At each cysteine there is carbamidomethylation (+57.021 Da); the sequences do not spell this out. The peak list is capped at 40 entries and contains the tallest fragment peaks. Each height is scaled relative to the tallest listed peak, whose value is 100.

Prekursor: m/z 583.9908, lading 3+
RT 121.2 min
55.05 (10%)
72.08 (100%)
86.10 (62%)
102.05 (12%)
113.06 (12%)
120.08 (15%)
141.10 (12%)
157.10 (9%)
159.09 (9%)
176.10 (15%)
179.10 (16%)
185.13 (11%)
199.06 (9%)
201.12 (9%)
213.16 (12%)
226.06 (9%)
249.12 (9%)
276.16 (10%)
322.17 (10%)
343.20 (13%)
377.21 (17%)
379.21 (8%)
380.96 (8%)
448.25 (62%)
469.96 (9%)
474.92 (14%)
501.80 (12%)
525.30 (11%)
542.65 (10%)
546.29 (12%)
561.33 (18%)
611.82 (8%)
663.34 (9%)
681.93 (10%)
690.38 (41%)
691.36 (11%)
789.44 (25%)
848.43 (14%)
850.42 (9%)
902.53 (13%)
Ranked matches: {"FTSNLWVLVEIATTR": 0.99}
Elemental formula: C81H128N20O23 | Monoisotopic mass: 1748.9461 Da | Precursor error: +2.5 ppm | Explained intensity: 60% | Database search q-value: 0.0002 | Protein: Annexin (L484_022108, W9QYY2) | Neutral mass: 1748.951 Da | Order not shown by the fragments: F1-V7, T14-R15
Fragment assignments: 72.08 immonium V; 86.10 immonium L/I; 102.05 immonium E; 120.08 immonium F; 159.09 immonium W; 185.13 internal IA; 276.16 y2+; 377.21 y3+; 448.25 y4+; 561.33 y5+; 690.38 y6+; 789.44 y7+; 848.43 b7+; 902.53 y8+

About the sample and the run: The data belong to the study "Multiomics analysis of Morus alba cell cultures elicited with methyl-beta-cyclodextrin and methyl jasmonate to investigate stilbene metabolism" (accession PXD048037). Species: Morus alba. The protease used was trypsin. Precursors were fragmented using CID; instrument: 6550 iFunnel Q-TOF LC/MS.